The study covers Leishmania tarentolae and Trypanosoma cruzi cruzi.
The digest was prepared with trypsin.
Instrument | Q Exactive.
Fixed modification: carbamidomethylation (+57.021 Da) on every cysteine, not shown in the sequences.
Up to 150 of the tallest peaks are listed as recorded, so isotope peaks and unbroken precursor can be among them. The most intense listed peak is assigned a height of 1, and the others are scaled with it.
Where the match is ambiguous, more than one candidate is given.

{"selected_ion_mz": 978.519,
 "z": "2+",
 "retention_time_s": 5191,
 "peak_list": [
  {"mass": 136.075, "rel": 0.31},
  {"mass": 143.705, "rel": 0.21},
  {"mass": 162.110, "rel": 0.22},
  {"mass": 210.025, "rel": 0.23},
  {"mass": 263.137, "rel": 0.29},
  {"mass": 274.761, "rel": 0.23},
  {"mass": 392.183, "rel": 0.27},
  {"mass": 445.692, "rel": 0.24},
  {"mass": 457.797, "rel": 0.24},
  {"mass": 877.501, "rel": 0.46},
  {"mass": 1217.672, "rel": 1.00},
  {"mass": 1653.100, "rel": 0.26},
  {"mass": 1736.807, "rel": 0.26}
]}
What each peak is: Imm-Y (136.075) | b2 (263.137) | b3 (392.183) | y8 (877.501) | y11 (1217.672)
Peptide call: VYELAYPKDHPQVAGIR
Confidence: highly likely
Modified residues: none
Theoretical neutral mass: 1955.0265 Da
Cleavages seen: 4 of 16
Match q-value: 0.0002
Protein's organism: Leishmania tarentolae
Measured neutral mass: 1955.023 Da
Residues the ladder does not order: V1-Y2, L4-Y6, P7-D9, H10-R17